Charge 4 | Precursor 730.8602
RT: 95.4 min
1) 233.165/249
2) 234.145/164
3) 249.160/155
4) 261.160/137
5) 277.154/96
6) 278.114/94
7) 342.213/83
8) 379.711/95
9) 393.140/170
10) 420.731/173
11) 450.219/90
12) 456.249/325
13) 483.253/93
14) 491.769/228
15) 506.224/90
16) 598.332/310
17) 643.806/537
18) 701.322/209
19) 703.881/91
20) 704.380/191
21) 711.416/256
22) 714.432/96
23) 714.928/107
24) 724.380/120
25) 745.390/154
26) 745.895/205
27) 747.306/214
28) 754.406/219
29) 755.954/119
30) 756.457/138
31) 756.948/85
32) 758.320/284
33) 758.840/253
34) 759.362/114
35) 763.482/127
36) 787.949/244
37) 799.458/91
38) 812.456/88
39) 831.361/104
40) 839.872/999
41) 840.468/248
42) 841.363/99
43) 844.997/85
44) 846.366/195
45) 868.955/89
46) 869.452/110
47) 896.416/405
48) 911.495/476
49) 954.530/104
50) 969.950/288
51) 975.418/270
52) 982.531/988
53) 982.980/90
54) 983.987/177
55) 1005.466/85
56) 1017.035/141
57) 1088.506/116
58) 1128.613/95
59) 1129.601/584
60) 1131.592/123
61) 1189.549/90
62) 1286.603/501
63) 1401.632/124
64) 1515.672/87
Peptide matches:
1. VRINDLEAAFIYNDPTLEVC[Carbamidomethyl]HSESK - 99%
Modified residues: carbamidomethylation on C20
Calculated mass: 2919.4073 Da
Precursor mass error: +1.5 ppm
Matched intensity: 67%
Cleavages seen: 16 of 24
From protein: Transcription initiation factor TFIID subunit 2 (TAF2, Q6P1X5)
Residues: 75-99
Explained peaks: 839.872 (y14++), 982.531 (b9), 1129.601 (b10), 643.806 (y11++), 1286.603 (y11), 911.495 (b8), 896.416 (y15++), 456.249 (b8++), 598.332 (b5), 969.950 (y16++), 975.418 (y8), 711.416 (b6), 233.165 (int(FI-CO)), 491.769 (b9++), 747.306 (y6), 701.322 (y12++), 420.731 (b7++), 393.140 (int(YND)), 234.145 (y2), 249.160 (int(IY-CO)), 261.160 (int(FI)), 1401.632 (y12), 1088.506 (y9), 954.530 (a9), 831.361 (y14-NH3++), 277.154 (int(IY)), 278.114 (int(YN)), 483.253 (b9-NH3++), 1189.549 (y10), 506.224 (int(IYND)), 450.219 (y4), 1515.672 (y13), 1005.466 (y17++)

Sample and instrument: Source species: Homo sapiens. Sample details: strain: U2OS; treatment: hydroxyurea; time: 24 h; extract: His10-SUMO-2 conjugate purification (denaturing). Digested with trypsin. Ion dissociation was performed by HCD.